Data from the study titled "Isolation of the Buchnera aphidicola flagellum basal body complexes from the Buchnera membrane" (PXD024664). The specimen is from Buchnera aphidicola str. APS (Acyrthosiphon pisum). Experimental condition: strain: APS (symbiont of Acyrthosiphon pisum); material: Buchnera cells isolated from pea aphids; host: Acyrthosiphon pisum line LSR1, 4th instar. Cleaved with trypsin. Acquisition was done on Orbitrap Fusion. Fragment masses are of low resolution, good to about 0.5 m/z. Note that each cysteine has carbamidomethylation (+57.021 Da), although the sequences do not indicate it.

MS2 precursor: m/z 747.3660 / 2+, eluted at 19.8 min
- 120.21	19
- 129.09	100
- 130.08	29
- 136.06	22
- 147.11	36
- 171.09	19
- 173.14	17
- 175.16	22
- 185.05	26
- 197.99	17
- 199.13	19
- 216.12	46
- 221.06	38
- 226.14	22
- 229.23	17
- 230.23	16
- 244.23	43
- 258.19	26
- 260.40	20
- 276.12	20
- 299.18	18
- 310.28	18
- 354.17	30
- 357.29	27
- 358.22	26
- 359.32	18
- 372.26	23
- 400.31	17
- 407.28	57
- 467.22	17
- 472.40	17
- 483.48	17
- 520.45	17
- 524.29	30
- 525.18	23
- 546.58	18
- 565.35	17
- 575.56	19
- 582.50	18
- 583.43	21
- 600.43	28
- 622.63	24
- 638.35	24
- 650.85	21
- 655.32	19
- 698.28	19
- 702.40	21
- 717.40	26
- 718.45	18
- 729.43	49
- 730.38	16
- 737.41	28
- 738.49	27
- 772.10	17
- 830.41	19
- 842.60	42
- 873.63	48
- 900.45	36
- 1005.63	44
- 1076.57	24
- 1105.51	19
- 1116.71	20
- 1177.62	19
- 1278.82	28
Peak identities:
y1 147.11
y2 244.23
y4 472.40
y5 600.43
y6 729.43
y7 842.60
y8 1005.63
y9 1076.57
y10 1177.62
y11 1278.82
b2 216.12
y1-H2O 129.09
y2-H2O 226.14
y5-H2O 582.50
y5-NH3 583.43
b2-NH3 199.13
b3-H2O 299.18
b4-H2O 400.31
imm. Y 136.06
y6 13C 730.38
Top candidate: NTTTAYLEQNNPK (0.99)
Mods: none
Calculated mass: 1492.7158 Da
Matched intensity: 38%
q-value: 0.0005
Source protein: ATP-binding protein Uup (uup, P57445)
Location: 65-77
Measured neutral mass: 1492.717 Da